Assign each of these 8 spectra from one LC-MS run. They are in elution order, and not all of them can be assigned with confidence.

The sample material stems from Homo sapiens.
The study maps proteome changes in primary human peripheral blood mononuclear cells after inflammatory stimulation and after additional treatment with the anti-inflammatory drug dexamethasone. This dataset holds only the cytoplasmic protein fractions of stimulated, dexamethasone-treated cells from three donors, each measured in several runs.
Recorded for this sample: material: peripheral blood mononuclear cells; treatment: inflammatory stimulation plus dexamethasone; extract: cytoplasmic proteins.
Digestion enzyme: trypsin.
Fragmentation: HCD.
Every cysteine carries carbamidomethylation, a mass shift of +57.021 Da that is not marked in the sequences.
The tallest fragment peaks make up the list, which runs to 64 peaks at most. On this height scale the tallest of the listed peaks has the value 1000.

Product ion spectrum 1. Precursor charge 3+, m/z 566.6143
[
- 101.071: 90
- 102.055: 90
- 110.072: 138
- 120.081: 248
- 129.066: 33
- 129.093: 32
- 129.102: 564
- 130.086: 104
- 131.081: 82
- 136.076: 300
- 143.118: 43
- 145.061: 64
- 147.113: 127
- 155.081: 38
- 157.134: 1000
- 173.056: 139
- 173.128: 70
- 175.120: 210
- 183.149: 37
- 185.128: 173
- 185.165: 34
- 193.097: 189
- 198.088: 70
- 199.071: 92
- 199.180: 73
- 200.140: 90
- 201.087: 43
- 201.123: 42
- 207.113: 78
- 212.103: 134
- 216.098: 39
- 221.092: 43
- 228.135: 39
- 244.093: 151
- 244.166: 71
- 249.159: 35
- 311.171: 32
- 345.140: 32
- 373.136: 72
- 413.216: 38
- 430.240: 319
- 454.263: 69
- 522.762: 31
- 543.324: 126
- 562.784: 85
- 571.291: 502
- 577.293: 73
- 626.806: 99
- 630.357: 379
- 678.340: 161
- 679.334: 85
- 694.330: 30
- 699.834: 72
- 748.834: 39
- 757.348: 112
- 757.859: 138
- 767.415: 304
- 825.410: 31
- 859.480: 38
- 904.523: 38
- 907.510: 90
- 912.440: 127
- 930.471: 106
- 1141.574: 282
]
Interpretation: ALN(+0.98)GAEPNYHSLPSAR - 99%
Explained intensity: 63%; Order not fixed by the main ion series: A1-L2, G4-E6, P13-A15
Ions assigned:
ion	m/z
y1	175.120
y4	430.240
y5	543.324
y6	630.357
y7	767.415
y8	930.471
y9^2	522.762
y10	1141.574
y10^2	571.291
y13^2	699.834
y14^2	757.348
b2	185.128
y4-17	413.216
y4-17^2	207.113
y11-18^2	626.806
y14-17^2	748.834
a2	157.134
int. GA-28	101.071
int. GA	129.066
int. N(+0.98)G-28	145.061
int. N(+0.98)G	173.056
int. SL-28	173.128
int. AE	201.087
int. SL	201.123
int. PN	212.103
int. N(+0.98)GA	244.093
int. N(+0.98)GAE	373.136
Imm-E	102.055
Imm-H	110.072
Imm-Y	136.076

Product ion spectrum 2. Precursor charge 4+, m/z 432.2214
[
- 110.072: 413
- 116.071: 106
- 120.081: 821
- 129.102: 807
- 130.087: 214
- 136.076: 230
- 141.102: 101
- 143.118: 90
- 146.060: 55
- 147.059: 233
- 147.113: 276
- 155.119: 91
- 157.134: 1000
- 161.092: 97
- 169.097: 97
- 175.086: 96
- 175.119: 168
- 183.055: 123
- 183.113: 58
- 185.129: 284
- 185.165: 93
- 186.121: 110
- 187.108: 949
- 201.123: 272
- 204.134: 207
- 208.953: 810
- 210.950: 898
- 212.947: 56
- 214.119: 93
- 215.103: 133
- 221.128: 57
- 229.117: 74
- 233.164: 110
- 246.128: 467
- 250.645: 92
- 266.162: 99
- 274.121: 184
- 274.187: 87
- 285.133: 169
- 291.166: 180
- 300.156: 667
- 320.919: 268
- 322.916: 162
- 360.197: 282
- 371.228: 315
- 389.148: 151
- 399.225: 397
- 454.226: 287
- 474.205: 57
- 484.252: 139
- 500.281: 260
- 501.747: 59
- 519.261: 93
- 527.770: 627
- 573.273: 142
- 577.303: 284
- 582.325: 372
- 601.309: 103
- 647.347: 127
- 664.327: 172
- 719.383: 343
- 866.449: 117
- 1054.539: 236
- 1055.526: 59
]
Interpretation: (+43.01)-ALDVMVSTFHKYSGK - 99%
Explained intensity: 43%; Order not fixed by the main ion series: A1-M5
Ions assigned:
ion	m/z
y1	147.113
y2	204.134
y3	291.166
y4	454.226
y5	582.325
y6	719.383
y6^2	360.197
y7	866.449
y8^2	484.252
y9	1054.539
y9^2	527.770
y10^2	577.303
b5	573.273
y1-18	129.102
y1-17	130.087
y2-17	187.108
y9-17^2	519.261
Imm-H	110.072
Imm-F	120.081
Imm-Y	136.076

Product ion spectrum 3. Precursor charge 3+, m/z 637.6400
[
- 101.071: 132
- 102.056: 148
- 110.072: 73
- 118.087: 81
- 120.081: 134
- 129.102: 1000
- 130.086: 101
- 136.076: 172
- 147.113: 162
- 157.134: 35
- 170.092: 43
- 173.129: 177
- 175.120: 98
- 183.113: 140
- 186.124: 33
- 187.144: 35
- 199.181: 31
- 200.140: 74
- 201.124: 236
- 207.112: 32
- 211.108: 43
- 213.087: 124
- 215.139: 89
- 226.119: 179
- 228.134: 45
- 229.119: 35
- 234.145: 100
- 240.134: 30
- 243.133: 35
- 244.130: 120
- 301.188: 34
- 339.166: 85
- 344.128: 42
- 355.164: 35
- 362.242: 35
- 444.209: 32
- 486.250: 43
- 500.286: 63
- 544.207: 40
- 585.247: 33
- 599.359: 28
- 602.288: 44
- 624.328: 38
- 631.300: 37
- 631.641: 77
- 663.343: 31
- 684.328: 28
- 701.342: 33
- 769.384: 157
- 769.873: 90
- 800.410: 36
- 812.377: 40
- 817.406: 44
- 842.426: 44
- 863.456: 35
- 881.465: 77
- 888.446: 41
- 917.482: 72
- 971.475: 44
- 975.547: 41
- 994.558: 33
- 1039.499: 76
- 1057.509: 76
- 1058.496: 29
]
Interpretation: (+43.01)-SDKPDMAEIEKFDKSK - 90%
Explained intensity: 39%; Order not fixed by the main ion series: S1-K3, P4-D5, M6-E8, E10-K11, F12-D13
Ions assigned:
ion	m/z
y1	147.113
y2	234.145
y3	362.242
y5	624.328
y7	881.465
y8	994.558
y11^2	663.343
y13^2	769.384
y1-18	129.102
y1-17	130.086
y7-18	863.456
precursor-18^3	631.641
Imm-E	102.056
Imm-F	120.081

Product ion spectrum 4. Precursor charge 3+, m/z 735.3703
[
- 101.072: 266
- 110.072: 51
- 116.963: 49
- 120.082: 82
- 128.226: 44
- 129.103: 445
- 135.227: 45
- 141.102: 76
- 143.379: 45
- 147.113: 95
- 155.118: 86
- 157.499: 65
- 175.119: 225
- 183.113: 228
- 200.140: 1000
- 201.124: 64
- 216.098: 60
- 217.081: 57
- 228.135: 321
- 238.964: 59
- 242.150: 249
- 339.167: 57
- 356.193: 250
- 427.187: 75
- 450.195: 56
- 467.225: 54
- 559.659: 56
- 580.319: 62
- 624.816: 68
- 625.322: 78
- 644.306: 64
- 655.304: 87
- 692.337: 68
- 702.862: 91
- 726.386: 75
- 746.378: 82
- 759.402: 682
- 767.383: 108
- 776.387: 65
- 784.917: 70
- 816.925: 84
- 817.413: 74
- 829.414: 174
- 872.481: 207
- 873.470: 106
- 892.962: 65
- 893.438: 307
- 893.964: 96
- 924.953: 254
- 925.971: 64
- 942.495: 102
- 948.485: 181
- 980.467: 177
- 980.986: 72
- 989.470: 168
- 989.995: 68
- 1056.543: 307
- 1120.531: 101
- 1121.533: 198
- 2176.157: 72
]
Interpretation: NLQSEVEGVKNIM(+15.99)TQNVER - 99%
Explained intensity: 47%; Order not fixed by the main ion series: N1-L2, S4-E5, G8-V9, N11-M13, T14-E18
Ions assigned:
ion	m/z
y1	175.119
y6	746.378
y9	1120.531
y10^2	624.816
y12^2	702.862
y13^2	767.383
y14^2	816.925
y16^2	924.953
b2	228.135
b3	356.193
y7-64	829.414
y8-64	942.495
y8-17	989.470
y9-64	1056.543
y14-64^2	784.917
y16-64^2	892.962
y17-17^2	980.467
b3-17	339.167
a2	200.140
Imm-Q	101.072
y10^2 isotope	625.322

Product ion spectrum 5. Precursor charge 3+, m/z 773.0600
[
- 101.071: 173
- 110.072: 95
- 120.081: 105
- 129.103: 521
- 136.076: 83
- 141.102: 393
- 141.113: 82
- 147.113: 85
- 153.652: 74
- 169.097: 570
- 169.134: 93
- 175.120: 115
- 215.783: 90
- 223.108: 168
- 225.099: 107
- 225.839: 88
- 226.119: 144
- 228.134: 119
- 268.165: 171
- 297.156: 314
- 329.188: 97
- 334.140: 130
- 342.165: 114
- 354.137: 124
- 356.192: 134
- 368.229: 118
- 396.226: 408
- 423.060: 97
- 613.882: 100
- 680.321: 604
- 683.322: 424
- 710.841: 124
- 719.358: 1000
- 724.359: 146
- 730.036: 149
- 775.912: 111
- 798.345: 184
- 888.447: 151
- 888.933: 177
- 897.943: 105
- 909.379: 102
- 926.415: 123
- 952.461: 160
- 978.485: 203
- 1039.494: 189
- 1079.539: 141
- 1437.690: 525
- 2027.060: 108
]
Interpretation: GAPAVQQNIPSTLLQDHENQR selected as M+1 - 70%; GAPAVQQN(+0.98)IPSTLLQDHENQR - 10%; GAPAVQQ(+0.98)NIPSTLLQDHENQR - 5%; GAPAVQ(+0.98)QNIPSTLLQDHENQR - 5%
Ions assigned, assuming the first:
ion	m/z
y1	175.120
y5	683.322
y5^2	342.165
y6	798.345
y7	926.415
y8	1039.494
y12	1437.690
y12^2	719.358
y13^2	775.912
b3	226.119
b4	297.156
b5	396.226
y7-17	909.379
y12-17^2	710.841
y15-17^2	888.447
y16-17^2	952.461
a2	101.071
a5	368.229
int. AP-28	141.102
int. AP	169.097
int. VQ	228.134
int. PAV	268.165
int. VQQ	356.192
Imm-H	110.072

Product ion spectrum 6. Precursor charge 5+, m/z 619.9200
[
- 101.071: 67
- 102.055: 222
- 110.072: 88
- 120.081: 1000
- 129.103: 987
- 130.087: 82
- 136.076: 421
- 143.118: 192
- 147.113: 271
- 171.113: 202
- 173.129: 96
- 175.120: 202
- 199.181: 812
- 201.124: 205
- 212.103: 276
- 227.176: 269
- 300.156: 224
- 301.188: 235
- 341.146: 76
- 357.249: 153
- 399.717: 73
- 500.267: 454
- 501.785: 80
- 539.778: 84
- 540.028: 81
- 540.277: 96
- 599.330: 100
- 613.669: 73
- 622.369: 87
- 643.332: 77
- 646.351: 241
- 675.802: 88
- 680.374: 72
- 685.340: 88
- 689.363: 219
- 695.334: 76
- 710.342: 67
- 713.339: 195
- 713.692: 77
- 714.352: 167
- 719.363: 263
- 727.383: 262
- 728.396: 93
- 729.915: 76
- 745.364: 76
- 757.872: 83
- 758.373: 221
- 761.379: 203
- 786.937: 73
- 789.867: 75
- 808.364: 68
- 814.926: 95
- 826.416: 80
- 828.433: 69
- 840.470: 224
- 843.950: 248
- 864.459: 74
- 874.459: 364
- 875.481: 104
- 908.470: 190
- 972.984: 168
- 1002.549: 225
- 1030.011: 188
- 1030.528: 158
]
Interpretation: ILVNHQSFPNEENDVDKIKLDQETLR selected as M+1 - 35%; ILVN(+0.98)HQSFPNEENDVDKIKLDQETLR - 25%; ILVNHQ(+0.98)SFPNEENDVDKIKLDQETLR - 25%; none of these - 15%
Ions assigned, assuming the first:
ion	m/z
y1	175.120
y5	646.351
y6	761.379
y7	874.459
y8	1002.549
y8^2	501.785
y10^2	622.369
y13^2	786.937
y14^2	843.950
y15^2	908.470
y16^2	972.984
y17^2	1030.011
y18^3	719.363
b2	227.176
a2	199.181
int. PNE	341.146
Imm-Q	101.071
Imm-E	102.055
Imm-H	110.072
Imm-F	120.081

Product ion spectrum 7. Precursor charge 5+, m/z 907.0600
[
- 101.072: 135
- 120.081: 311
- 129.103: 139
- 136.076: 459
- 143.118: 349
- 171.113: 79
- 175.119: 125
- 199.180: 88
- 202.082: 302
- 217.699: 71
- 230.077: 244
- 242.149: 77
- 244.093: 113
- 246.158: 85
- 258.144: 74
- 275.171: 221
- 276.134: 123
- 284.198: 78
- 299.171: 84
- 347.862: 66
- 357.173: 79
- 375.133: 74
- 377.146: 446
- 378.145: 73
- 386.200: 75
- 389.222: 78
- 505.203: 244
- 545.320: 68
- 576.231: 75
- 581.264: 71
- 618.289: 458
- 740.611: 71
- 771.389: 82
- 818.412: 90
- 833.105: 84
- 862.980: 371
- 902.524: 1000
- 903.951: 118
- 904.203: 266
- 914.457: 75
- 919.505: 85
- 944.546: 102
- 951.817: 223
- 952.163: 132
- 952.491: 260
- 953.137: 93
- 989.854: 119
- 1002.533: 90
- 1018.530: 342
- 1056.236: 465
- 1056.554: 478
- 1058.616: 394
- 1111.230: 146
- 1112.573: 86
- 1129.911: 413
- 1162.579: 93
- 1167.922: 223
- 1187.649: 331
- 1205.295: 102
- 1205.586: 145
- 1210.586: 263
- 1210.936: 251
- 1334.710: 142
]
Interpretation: NDFQLIGIQ(+0.98)DGYLSLLQDSGEVREDLRLPEGDLGKEIEQK - 30%; NDFQLIGIQDGYLSLLQ(+0.98)DSGEVREDLRLPEGDLGKEIEQK - 30%; NDFQLIGIQDGYLSLLQDSGEVREDLRLPEGDLGKEIEQK selected as M+1 - 25%
Ions assigned, assuming the first:
ion	m/z
y2	275.171
y8	944.546
y15^2	862.980
y22^3	833.105
y25^3	951.817
y27^3	1018.530
y28^3	1056.236
y31^3	1167.922
y32^3	1210.936
b2	230.077
b3	377.146
b4	505.203
b5	618.289
y1-18	129.103
y2-17	258.144
y3-18	386.200
a2	202.082
int. IG-28	143.118
int. IG	171.113
int. QL	242.149
int. QD	244.093
int. FQ	276.134
int. LIG	284.198
Imm-Q	101.072
Imm-F	120.081
Imm-Y	136.076

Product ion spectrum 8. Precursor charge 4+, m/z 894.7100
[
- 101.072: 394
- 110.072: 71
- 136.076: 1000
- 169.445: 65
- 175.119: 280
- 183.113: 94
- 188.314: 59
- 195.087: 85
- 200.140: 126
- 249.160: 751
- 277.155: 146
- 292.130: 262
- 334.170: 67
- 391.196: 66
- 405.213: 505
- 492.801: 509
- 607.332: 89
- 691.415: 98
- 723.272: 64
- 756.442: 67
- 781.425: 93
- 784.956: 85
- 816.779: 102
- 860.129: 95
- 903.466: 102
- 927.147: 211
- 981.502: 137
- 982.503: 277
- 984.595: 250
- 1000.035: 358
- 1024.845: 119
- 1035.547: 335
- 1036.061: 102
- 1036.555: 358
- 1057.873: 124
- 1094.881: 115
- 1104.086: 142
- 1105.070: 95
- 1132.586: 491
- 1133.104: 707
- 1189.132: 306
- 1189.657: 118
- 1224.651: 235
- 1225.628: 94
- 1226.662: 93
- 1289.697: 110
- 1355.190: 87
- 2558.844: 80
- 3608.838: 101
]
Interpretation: LYQVEYAMEAIGHAGTCLGILANDGVLLAAERR selected as M+1 - 90%
Explained intensity: 66%; Order not fixed by the main ion series: L1-Y2, V4-E5, M8-E9, G15-A22, N23-D24, G25-R32
Ions assigned:
ion	m/z
y1	175.119
y9	984.595
y9^2	492.801
y11^2	607.332
y19^2	1000.035
y20^2	1035.547
y21^2	1104.086
y22^2	1132.586
y23^2	1189.132
y24^2	1224.651
y24^3	816.779
y26^3	903.466
y27^3	927.147
y28^3	981.502
b2	277.155
b3	405.213
a2	249.160
int. GH	195.087
int. YQ	292.130
int. YQV	391.196
Imm-Q	101.072
Imm-H	110.072
Imm-Y	136.076